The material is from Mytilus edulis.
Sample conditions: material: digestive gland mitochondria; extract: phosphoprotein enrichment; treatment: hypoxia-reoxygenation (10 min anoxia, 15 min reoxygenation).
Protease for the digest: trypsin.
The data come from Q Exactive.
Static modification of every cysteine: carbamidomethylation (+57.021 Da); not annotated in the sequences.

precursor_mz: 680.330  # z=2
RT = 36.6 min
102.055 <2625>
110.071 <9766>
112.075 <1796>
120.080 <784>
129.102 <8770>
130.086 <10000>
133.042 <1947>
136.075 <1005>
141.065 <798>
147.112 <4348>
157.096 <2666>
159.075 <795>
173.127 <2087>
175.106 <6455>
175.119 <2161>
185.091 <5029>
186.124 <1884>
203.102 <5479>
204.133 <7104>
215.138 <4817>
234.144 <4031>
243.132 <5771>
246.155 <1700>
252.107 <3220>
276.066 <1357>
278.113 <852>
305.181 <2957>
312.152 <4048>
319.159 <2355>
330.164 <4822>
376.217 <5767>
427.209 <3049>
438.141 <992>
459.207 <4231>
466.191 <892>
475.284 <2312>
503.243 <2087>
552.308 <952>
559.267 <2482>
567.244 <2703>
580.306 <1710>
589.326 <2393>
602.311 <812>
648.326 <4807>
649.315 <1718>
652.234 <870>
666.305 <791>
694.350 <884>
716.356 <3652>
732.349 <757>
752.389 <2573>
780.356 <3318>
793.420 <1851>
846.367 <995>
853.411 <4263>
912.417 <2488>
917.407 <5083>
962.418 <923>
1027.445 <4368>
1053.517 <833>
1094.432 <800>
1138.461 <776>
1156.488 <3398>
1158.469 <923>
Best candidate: LESIHNVTM(+15.99)DGK
Reliability: 99%
Mods: oxidation on M9
Monoisotopic mass: 1358.6500 Da
Intensity explained: 60%
Bond coverage: 10 of 11
Protein: MAGUK p55 subfamily member 6,MAGUK p55 subfamily member 2 (MEDL_13447, A0A8S3QQ05)
Position in protein: 438-449
Protein's organism: Mytilus edulis
Precursor neutral mass: 1358.645 Da
Marked peaks: 102.055 imm E; 110.071 imm H; 129.102 y1-H2O; 130.086 y1-NH3; 147.112 y1; 186.124 y2-H2O; 204.133 y2; 215.138 a2; 243.132 b2; 252.107 internal HN; 312.152 b3-H2O; 319.159 y3; 330.164 b3; 427.209 y8-CH4SO++; 459.207 y8++; 466.191 y4; 503.243 y5-CH4SO; 552.308 a5; 559.267 y10++; 567.244 y5; 580.306 b5; 602.311 y6-CH4SO; 648.326 precursor-CH4SO++; 666.305 y6; 694.350 b6; 716.356 y7-CH4SO; 780.356 y7; 793.420 b7; 853.411 y8-CH4SO; 917.407 y8
Likely also present: TTEDCYNVAASK (2+, m/z 679.80): 203.102 b2; 234.144 y2; 305.181 y3; 376.217 y4; 475.284 y5; 589.326 y6; 752.389 y7; 912.417 y8; 1027.445 y9; 1156.488 y10